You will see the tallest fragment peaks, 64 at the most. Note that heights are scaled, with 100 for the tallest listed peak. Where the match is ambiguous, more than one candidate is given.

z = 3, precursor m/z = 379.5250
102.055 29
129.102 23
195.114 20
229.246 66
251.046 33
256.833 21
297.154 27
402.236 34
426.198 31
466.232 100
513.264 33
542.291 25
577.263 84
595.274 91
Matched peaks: 466.232 [y_4]; 595.274 [y_5]; 542.291 [b_5]; 129.102 [y_1-H2O]; 402.236 [y_4-CH4SO]; 577.263 [y_5-H2O]; 297.154 [b_3-H2O]; 426.198 [b_4-NH3]; 102.055 [imm E]
Suggested sequence: KGEQVETM[+15.9949]AK
Match confidence: uncertain, 60%
Precursor neutral mass: 1135.553 Da

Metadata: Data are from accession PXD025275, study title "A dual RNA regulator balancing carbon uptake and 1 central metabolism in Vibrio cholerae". Sample organism: Vibrio cholerae O1 biovar El Tor str. N16961. Conditions of this sample: material: cell lysate immunoprecipitate; genotype: wild type with SPA-tagged vcdP over-expression plasmid; treatment: anti-FLAG pull-down; medium: LB; time: mid-log phase. The digesting enzyme was trypsin. These are HCD spectra acquired on Q Exactive Plus.